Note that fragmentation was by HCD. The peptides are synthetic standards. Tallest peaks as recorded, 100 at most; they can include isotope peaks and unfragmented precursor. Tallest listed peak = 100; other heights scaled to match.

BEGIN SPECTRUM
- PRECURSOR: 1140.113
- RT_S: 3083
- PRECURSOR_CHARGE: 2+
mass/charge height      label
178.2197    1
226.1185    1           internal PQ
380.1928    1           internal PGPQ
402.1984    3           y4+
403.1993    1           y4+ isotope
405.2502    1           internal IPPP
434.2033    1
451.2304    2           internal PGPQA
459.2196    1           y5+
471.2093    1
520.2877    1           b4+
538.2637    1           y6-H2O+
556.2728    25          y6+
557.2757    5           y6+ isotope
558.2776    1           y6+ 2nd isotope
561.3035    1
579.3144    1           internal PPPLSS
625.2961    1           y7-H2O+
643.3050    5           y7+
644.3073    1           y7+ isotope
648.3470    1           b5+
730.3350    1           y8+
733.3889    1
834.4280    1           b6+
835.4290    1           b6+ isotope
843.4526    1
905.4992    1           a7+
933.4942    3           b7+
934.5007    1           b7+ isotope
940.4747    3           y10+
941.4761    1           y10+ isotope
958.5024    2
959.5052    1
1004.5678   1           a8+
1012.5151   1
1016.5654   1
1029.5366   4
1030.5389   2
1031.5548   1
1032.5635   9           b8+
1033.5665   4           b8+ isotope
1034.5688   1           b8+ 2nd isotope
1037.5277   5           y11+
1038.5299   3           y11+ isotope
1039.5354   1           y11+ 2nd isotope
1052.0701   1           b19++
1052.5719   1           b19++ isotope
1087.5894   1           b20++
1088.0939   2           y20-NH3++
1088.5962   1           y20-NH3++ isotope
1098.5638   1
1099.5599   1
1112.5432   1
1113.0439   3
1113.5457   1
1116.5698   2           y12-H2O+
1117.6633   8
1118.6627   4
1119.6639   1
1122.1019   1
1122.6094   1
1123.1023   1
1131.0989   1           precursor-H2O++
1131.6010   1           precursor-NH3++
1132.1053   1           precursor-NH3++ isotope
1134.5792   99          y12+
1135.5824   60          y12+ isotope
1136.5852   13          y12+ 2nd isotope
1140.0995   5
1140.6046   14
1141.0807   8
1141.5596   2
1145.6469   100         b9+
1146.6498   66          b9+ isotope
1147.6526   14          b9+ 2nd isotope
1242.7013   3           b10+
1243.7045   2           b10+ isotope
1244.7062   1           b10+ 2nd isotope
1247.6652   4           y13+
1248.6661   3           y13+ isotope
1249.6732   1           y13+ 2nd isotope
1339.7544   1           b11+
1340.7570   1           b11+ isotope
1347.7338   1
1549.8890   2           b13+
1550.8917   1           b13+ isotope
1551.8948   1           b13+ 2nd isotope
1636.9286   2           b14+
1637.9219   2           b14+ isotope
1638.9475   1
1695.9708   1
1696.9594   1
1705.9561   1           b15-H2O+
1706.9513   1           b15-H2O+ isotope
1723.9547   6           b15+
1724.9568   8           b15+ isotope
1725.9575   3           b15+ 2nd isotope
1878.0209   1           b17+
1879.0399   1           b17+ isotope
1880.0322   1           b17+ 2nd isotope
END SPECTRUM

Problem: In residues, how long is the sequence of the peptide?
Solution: 21 residues in total.

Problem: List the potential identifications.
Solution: SYLRQWVVIPPPLSSPGPQAS
Confidence in the match: 0.99

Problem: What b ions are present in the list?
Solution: b4, b5, b6, b7, b8, b9, b10, b11, b13, b14, b15, b17, b19 and b20.

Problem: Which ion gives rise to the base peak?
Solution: The ion at m/z 1145.6469 is b9+, corresponding to the first 9 residues (SYLRQWVVI), charge 1+.